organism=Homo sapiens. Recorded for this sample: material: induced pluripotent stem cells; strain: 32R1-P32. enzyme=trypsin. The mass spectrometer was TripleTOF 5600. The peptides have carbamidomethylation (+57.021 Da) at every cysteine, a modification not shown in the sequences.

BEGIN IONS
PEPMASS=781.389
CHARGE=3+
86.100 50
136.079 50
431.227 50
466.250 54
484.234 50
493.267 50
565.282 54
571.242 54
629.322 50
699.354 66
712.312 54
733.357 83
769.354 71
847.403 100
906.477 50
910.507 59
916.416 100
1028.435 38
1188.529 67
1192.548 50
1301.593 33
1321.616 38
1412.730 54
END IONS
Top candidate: DLGTQLAPIIQEFFSSEQYR
Confidence: very likely
Mods: none; Formula: C106H160N26O34; Matched intensity: 30%; Cleavages seen: 5 of 19; Protein: 3-hydroxyanthranilate 3,4-dioxygenase (HAAO, P46952); Protein positions: 136-155; Observed mass: 2341.145 Da; Stretches of unproven order: D1-A7, P8-Q11, E12-F13, S15-E17, Q18-R20
Annotation: 466.25 = y3+; 769.35 = y6+; 916.42 = y7+; 1192.55 = y9+; 699.35 = b7+; 136.08 = imm Y